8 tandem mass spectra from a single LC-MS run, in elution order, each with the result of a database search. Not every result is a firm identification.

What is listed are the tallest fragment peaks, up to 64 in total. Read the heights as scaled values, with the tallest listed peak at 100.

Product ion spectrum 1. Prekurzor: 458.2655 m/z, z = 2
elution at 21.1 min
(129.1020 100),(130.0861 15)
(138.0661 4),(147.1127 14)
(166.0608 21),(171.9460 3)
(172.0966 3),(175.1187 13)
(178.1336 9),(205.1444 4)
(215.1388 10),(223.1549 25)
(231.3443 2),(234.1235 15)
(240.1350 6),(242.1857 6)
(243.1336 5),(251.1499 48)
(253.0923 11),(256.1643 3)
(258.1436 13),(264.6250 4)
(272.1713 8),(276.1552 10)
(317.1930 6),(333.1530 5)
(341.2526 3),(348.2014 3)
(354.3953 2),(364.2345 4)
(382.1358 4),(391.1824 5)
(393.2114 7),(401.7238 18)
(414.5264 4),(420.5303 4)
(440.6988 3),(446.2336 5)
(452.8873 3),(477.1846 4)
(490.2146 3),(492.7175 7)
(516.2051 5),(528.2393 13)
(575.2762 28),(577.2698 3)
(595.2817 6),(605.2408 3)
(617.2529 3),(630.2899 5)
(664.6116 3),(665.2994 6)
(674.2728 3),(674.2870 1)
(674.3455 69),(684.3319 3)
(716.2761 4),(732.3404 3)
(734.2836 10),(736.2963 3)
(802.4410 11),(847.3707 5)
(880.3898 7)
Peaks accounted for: 175.12 [y(1) +R]; 317.19 [y(3) +AA]; 446.23 [y(4) +E]; 575.28 [y(5) +E]; 674.35 [y(6) +V]; 802.44 [y(7) +K]; 401.72 [y(7)^2]; 242.19 [b(2) +IK]; 341.25 [b(3) +V]; 393.21 [y(7)-NH3^2]
Interpretation: IKVEEAAR [90%]
Chemical formula: C39H70N12O13
Precursor error: -2.3 ppm
Share of listed intensity explained: 26%
Bond coverage: 6 of 7
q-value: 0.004
Species: Marchantia polymorpha
Likely co-fragmented peptide: LHIEGASHHDEK/3 at m/z 458.22, with 147.11 [y(1)]; 251.15 [b(2)]; 276.16 [y(2)]; 364.23 [b(3)]; 391.18 [y(3)]; 528.24 [y(4)]; 665.30 [y(5)]; 880.39 [y(8)]

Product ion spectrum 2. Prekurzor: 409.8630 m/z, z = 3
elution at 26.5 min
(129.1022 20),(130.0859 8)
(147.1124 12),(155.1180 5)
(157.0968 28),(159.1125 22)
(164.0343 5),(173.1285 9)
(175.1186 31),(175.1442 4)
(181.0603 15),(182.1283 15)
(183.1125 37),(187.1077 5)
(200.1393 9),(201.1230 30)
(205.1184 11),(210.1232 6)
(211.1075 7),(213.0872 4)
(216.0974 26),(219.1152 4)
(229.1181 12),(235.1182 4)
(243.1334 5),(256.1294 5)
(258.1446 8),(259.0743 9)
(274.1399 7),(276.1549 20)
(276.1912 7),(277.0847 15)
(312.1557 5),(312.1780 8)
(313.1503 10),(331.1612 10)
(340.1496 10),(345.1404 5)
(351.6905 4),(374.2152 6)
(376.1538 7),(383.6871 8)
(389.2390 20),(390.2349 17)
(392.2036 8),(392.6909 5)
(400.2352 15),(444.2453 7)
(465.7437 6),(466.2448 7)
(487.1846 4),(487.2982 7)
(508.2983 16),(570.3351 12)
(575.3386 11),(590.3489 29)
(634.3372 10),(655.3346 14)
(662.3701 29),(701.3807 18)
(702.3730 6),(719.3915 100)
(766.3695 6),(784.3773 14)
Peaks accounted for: 175.12 [y(1) +R]; 312.18 [y(2) +H]; 205.12 [y(3)^2 +P]; 508.30 [y(4) +V]; 655.33 [y(5) +M(+15.99)]; 784.38 [y(6) +E]; 392.69 [y(6)^2]; 216.10 [b(2) +SQ]; 345.14 [b(3) +E]; 392.20 [y(3)-NH3]; 766.37 [y(6)-H2O]; 383.69 [y(6)-H2O^2]
Interpretation: SQEVEM(+15.99)VPHR [99%]
Chemical formula: C50H82N16O18S
Precursor error: -3.4 ppm
Share of listed intensity explained: 18%
Bond coverage: 8 of 9
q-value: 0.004

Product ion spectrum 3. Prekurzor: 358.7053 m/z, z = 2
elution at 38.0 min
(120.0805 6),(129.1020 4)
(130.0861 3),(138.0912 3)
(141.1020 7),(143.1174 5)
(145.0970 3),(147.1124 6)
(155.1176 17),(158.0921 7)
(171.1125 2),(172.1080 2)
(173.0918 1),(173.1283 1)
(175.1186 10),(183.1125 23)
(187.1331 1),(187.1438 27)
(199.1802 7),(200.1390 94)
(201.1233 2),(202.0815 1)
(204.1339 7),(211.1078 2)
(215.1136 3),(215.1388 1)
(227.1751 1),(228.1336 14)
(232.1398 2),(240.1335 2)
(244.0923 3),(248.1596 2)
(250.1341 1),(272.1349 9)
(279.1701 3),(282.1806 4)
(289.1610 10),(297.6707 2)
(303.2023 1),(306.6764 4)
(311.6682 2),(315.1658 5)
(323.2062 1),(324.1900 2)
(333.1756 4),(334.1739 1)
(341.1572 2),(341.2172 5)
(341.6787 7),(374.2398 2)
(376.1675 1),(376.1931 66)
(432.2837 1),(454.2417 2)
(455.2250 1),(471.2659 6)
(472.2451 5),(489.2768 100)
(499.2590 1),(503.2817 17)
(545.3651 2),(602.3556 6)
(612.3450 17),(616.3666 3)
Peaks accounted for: 175.12 [y(1) +R]; 232.14 [y(2) +G]; 289.16 [y(3) +G]; 376.19 [y(4) +S]; 489.28 [y(5) +L]; 602.36 [y(6) +L]; 228.13 [b(2) +NL]; 341.22 [b(3) +L]; 158.09 [y(1)-NH3]; 215.11 [y(2)-NH3]; 272.13 [y(3)-NH3]; 471.27 [y(5)-H2O]; 472.25 [y(5)-NH3]; 211.11 [b(2)-NH3]; 323.21 [b(3)-H2O]; 324.19 [b(3)-NH3]; 200.14 [a(2)]; 173.13 [int(LS-CO)]; 183.11 [int(LS-H2O)]; 199.18 [int(LL-CO)]; 201.12 [int(LS)]; 202.08 [int(SGG)]; 227.18 [int(LL)]; 315.17 [int(LSGG)]
Interpretation: NLLSGGR [95%]
Chemical formula: C29H53N11O10
Precursor error: -2.3 ppm
Share of listed intensity explained: 68%
Bond coverage: 6 of 6
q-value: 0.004

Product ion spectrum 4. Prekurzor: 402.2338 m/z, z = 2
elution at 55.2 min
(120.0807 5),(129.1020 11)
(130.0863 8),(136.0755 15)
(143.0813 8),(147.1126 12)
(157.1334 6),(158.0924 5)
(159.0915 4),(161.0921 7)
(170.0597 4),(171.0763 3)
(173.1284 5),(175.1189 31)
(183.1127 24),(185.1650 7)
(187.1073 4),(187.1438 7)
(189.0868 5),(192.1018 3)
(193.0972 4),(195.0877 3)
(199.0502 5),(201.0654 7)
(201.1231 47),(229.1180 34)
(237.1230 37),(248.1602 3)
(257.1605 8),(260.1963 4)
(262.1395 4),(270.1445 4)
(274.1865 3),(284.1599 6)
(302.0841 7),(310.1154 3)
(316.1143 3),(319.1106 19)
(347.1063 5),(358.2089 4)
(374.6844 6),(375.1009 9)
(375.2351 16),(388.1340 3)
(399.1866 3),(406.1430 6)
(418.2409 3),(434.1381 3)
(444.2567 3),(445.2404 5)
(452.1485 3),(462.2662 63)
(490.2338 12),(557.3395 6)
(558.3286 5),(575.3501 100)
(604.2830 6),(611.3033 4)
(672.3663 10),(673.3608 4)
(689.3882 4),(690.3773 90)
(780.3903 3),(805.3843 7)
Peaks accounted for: 175.12 [y(1) +R]; 274.19 [y(2) +V]; 375.24 [y(3) +T]; 462.27 [y(4) +S]; 575.35 [y(5) +L]; 690.38 [y(6) +D]; 229.12 [b(2) +LD]; 158.09 [y(1)-NH3]; 257.16 [y(2)-NH3]; 358.21 [y(3)-NH3]; 444.26 [y(4)-H2O]; 445.24 [y(4)-NH3]; 557.34 [y(5)-H2O]; 558.33 [y(5)-NH3]; 672.37 [y(6)-H2O]; 201.12 [a(2)]; 161.09 [int(ST-CO)]; 171.08 [int(ST-H2O)]; 189.09 [int(ST)]
Interpretation: LDLSTVR [95%]
Chemical formula: C34H62N10O12
Precursor error: -2.3 ppm
Share of listed intensity explained: 59%
Bond coverage: 6 of 6
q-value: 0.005
Species: Marchantia polymorpha

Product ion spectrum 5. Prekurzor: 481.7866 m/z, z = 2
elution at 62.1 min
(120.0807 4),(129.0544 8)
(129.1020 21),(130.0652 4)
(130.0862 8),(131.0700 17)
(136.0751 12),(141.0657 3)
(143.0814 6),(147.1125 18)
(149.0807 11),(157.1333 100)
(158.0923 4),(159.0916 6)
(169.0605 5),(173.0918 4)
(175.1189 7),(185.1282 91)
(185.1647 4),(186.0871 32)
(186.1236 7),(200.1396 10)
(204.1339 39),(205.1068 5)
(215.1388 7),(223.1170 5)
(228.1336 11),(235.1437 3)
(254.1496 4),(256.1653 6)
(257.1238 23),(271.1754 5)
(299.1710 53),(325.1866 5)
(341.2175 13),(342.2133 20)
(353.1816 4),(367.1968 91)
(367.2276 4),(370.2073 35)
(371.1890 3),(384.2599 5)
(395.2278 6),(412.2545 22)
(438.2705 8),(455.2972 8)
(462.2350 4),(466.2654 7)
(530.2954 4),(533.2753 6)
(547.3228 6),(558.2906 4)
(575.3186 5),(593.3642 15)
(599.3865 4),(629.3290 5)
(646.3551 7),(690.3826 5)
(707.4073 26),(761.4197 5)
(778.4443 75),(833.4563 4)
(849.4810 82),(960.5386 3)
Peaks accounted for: no ion series assigned
Interpretation: unassigned

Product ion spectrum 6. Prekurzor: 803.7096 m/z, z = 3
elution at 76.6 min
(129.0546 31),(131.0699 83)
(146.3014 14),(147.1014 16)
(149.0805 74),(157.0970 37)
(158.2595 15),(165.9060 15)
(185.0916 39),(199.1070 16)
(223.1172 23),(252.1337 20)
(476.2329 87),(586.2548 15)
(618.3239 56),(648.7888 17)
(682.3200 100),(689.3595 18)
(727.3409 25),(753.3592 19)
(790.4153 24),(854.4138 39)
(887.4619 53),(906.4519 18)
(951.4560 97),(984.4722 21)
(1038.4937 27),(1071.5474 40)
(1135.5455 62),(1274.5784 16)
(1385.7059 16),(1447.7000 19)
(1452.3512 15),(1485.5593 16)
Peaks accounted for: 682.32 [y(6)]; 753.36 [y(7) +A]; 854.41 [y(8) +T]; 951.46 [y(9) +P]; 476.23 [y(9)^2]; 1038.49 [y(10) +S]; 1135.55 [y(11) +P]; 157.10 [b(2) +VG]; 1274.58 [b(13)]; 618.32 [y(6)-CH4SO]; 689.36 [y(7)-CH4SO]; 887.46 [y(9)-CH4SO]; 1071.55 [y(11)-CH4SO]; 727.34 [b(7)-NH3]; 185.09 [int(PS)]; 199.11 [int(PT)]
Interpretation: VGSSNWLGNSSGQPSPTAPM(+15.99)GSFK [90%]
Chemical formula: C103H157N29O36S
Precursor error: +0.1 ppm
Share of listed intensity explained: 62%
Bond coverage: 7 of 23
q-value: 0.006

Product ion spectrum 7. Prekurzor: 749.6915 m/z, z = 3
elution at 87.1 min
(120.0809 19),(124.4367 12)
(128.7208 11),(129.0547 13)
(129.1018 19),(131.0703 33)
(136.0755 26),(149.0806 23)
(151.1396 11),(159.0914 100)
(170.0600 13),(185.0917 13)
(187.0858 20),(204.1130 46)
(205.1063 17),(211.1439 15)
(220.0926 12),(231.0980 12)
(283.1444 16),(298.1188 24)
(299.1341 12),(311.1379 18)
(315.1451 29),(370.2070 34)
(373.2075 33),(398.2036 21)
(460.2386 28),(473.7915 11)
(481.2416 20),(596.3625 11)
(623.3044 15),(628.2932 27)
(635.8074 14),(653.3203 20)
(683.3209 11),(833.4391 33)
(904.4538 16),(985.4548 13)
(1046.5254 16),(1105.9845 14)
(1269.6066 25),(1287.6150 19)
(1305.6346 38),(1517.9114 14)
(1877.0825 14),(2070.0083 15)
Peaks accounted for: no ion series assigned
Interpretation: unknown

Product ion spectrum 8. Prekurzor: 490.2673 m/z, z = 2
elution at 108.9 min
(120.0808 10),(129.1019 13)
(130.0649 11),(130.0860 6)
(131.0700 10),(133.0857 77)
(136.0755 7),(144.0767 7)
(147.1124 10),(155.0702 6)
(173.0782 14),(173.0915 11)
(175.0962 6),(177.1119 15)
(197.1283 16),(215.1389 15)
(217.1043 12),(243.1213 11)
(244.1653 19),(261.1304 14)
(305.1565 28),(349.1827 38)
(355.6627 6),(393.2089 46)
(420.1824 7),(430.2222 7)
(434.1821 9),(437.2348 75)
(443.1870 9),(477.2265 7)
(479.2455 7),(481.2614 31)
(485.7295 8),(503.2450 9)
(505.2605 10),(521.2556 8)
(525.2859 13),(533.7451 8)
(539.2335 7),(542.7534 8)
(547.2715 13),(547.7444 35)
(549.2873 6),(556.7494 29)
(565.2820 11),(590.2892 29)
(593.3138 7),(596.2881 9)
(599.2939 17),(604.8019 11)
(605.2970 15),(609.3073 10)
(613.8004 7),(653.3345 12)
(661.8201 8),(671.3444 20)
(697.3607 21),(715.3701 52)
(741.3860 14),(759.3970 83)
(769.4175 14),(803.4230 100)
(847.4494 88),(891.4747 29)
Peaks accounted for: no ion series assigned
Interpretation: no peptide assigned

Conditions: Species sampled: Marchantia polymorpha. The protein sample was treated with trypsin for digestion. Mass spectrometer: Orbitrap Exploris 480. Fragmentation method: HCD.